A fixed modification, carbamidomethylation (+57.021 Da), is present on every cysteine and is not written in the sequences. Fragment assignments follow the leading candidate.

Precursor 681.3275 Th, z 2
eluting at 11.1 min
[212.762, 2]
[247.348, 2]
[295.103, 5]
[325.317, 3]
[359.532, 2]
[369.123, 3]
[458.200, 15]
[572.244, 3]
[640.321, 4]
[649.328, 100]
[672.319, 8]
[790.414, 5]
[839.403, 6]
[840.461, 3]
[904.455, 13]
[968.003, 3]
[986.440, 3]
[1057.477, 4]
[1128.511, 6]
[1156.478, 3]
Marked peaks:
790.414	y8+
904.455	y9+
458.200	b4+
572.244	b5+
839.403	b8+
986.440	b9+
1057.477	b10+
1128.511	b11+
840.461	y9-CH4SO+
649.328	p-CH4SO++
672.319	p-H2O++
Assignment: GREDNPGIM[Oxidation]AASK
Assignment confidence: confident, 99%
Chemical formula: C54H92N18O21S
Mass error: -0.0 ppm
Bonds covered: 6 of 12
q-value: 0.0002
Species: Staphylococcus aureus

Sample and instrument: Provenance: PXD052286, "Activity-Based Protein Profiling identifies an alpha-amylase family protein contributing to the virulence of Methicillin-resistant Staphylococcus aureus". The sample originates from Staphylococcus aureus. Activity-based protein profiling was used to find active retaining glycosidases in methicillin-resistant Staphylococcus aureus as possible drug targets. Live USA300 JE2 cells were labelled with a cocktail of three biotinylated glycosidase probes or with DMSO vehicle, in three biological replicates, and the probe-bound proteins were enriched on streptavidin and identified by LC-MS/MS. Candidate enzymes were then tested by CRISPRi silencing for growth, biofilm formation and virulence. Experimental condition: strain: USA300 JE2; material: cells; medium: tryptic soy agar with 100 mM MgCl2; time: 24 h growth; extract: streptavidin enrichment of probe-labelled proteins. Protein cleavage by trypsin. MS instrument: LTQ Orbitrap | fragmentation: CID.